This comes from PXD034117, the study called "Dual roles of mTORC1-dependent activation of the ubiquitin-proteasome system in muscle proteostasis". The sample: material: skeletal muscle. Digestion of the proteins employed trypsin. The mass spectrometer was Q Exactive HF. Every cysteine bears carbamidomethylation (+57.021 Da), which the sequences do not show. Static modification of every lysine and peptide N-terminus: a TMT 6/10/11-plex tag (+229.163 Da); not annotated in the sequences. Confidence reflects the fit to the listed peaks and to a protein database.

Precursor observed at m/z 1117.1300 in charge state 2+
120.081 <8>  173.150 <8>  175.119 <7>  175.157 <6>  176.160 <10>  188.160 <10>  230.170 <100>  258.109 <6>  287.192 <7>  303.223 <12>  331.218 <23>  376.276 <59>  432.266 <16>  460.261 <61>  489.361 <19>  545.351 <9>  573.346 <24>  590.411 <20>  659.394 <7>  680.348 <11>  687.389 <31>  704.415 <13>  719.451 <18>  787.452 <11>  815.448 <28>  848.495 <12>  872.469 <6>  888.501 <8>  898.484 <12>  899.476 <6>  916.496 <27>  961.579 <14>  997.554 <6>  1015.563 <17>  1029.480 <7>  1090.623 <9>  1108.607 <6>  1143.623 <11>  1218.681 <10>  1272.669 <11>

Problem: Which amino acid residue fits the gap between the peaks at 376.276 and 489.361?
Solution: Measured gap 113.085 versus residue mass 113.084: a match to leucine or isoleucine (L/I).

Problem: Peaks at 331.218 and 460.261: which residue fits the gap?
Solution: Gap of 129.043 observed, consistent with residue mass 129.043 for glutamate (E).

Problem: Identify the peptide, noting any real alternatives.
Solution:
1) TELNQTVQELEETLK - probable, 90%

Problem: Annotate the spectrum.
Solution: {"230.170": "whole tag", "460.261": "b(2)", "376.276": "y(1)", "687.389": "b(4)", "815.448": "b(5)", "916.496": "b(6)", "573.346": "b(3)", "331.218": "b(1)", "590.411": "y(3)", "489.361": "y(2)", "719.451": "y(4)", "1015.563": "b(7)", "432.266": "a(2)", "961.579": "y(6)", "848.495": "y(5)", "898.484": "b(6)-H2O", "303.223": "a(1)", "1143.623": "b(8)", "1272.669": "b(9)", "787.452": "a(5)", "1218.681": "y(8)", "545.351": "a(3)", "1090.623": "y(7)", "888.501": "a(6)", "659.394": "a(4)", "1108.607": "p-NH3^2+", "899.476": "b(6)-NH3", "997.554": "b(7)-H2O", "258.109": "int(QE)"}

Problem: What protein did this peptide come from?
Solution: Homer protein homolog 1 (Homer1, Q9Z2Y3), residues 259 to 273.

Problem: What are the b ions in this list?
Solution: b1, b2, b3, b4, b5, b6, b7, b8 and b9.

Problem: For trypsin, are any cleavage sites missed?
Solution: Zero missed sites.